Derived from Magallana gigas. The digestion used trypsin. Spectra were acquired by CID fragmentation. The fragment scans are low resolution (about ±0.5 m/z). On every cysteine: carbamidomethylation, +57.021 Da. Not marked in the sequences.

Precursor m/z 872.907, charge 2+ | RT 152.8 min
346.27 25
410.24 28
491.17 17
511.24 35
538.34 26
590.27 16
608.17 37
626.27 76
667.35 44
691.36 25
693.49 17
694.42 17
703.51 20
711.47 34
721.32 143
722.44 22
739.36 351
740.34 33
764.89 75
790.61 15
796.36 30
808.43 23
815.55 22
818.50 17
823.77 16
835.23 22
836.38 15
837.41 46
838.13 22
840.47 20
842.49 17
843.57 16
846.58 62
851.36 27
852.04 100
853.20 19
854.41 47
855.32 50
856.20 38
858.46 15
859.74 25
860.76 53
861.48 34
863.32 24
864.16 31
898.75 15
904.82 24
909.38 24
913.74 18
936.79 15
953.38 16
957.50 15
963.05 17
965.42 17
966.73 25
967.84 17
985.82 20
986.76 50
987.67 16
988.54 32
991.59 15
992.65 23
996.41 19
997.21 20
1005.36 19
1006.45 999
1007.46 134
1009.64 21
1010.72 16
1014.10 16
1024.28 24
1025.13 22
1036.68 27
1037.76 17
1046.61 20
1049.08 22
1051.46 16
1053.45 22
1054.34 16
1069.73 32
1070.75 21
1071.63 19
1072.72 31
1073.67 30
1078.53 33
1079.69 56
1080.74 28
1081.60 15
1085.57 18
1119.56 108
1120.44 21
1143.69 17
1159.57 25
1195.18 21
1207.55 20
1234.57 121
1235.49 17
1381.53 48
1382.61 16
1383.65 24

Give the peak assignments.
y4 = 538.34, y5 +E = 667.35, y6 +E = 796.36, y7 +L = 909.38, y8 +P = 1006.45, y9 +I = 1119.56, y10 +D = 1234.57, y11++ +F = 691.36, y12++ +F = 764.89, y13++ +T = 815.55, b4 = 511.24, b5 +D = 626.27, b6 +I = 739.36, b9 +PLE = 1078.53, y8-H2O = 988.54, b3-H2O = 346.27, b5-H2O = 608.17, b6-H2O = 721.32, a7 = 808.43, b6-H2O isotope = 722.44, b6 isotope = 740.34, y8 isotope = 1007.46, y9 isotope = 1120.44, y10 isotope = 1235.49

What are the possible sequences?
DTFFDIPLEESFER (confidence 0.99)

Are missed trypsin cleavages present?
None present.

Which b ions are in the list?
b4, b5, b6 and b9.

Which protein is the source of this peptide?
Large ribosomal subunit protein mL64 (CGI_10020317, K1RML5), residues 122 to 135 (not unique: other genes encoding it, 3).

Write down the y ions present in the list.
y4, y5, y6, y7, y8, y9, y10, y11, y12 and y13.